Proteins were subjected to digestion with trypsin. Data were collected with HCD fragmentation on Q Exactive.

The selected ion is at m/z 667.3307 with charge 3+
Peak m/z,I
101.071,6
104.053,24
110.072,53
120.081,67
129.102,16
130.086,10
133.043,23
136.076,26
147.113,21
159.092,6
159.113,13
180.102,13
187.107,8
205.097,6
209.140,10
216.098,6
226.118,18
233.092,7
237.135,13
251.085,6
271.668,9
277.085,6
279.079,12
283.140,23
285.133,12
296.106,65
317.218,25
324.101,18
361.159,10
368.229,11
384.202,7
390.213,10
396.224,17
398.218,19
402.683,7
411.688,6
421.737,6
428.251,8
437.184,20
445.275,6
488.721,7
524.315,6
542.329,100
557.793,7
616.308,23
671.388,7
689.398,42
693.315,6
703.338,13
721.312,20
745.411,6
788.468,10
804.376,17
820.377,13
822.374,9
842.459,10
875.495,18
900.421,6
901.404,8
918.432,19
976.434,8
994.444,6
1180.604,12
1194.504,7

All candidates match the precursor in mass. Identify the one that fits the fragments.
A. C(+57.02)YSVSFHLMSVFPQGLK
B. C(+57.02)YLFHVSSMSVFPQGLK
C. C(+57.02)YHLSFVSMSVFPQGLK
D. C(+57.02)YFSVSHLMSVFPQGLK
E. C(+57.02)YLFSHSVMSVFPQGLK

Answer: B

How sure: 0.99
Assignments:
* 147.113 = y1 +K
* 317.218 = y3 +GL
* 159.113 = y3++
* 445.275 = y4 +Q
* 542.329 = y5 +P
* 271.668 = y5++
* 689.398 = y6 +F
* 788.468 = y7 +V
* 875.495 = y8 +S
* 1180.604 = y11 +SSM
* 324.101 = b2 +C(+57.02)Y
* 437.184 = b3 +L
* 721.312 = b5 +FH
* 361.159 = b5++
* 820.377 = b6 +V
* 994.444 = b8 +SS
* 129.102 = y1-H2O
* 130.086 = y1-NH3
* 428.251 = y4-NH3
* 976.434 = b8-H2O
* 488.721 = b8-H2O++
* 1194.504 = b10-H2O
* 918.432 = b16-H2O++
* 133.043 = a1
* 296.106 = a2
* 693.315 = a5
* 187.107 = internal VS
* 209.140 = internal HV-CO
* 226.118 = internal PQ
* 237.135 = internal HV
* 283.140 = internal PQG
* 285.133 = internal FH
* 384.202 = internal FHV
* 396.224 = internal PQGL
* 398.218 = internal LFH
* 101.071 = Imm-Q
* 104.053 = Imm-M
* 110.072 = Imm-H
* 120.081 = Imm-F
* 136.076 = Imm-Y